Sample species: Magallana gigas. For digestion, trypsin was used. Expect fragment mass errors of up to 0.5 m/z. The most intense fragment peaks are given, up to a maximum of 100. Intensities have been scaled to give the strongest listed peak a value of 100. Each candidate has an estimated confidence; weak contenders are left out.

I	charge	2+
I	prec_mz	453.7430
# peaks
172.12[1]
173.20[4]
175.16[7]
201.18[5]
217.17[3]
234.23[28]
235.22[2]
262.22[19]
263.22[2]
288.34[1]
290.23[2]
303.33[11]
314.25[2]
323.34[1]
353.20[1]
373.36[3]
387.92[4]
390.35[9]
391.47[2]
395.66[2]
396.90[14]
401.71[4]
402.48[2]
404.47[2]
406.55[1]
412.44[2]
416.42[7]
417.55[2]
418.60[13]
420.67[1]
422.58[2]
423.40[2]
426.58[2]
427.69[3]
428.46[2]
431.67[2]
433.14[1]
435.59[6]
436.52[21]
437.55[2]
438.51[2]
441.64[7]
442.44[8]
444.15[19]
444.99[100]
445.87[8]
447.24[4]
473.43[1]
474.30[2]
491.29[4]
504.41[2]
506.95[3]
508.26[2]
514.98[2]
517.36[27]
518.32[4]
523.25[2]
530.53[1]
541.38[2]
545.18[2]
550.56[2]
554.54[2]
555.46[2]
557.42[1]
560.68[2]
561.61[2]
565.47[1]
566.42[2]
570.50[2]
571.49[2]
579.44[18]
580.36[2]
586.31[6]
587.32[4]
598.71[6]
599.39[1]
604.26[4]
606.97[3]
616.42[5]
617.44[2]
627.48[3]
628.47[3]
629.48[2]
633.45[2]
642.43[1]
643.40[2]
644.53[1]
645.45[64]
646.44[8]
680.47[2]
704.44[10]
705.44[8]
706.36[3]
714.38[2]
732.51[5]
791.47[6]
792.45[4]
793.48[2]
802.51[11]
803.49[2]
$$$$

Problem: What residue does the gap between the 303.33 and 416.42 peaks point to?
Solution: Delta = 113.09; match: leucine or isoleucine (L/I) (residue mass 113.08).

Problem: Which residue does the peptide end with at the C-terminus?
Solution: Arginine (R)

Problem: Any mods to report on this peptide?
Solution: No reportable modification.

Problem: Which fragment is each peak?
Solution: 175.16 = y_1+, 303.33 = y_2+, 416.42 = y_3+, 517.36 = y_4+, 645.45 = y_5+, 396.90 = y_6++, 262.22 = b_2+, 390.35 = b_3+, 491.29 = b_4+, 732.51 = b_6+, 627.48 = y_5-H2O+, 586.31 = b_5-H2O+, 234.23 = a_2+, 704.44 = a_6+, 444.99 = prec-H2O++, 391.47 = b_3+ M+1, 417.55 = y_3+ M+1, 518.32 = y_4+ M+1, 646.44 = y_5+ M+1

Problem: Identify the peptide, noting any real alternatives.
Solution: NFQTIQR, probability 99%

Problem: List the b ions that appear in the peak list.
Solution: b2, b3, b4 and b6.

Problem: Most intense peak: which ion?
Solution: The peak at m/z 444.99 belongs to prec-H2O++, i.e. the whole peptide after loss of water.

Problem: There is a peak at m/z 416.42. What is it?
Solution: m/z 416.42 is identified as y_3+, representing the last 3 residues (IQR), charge 1+.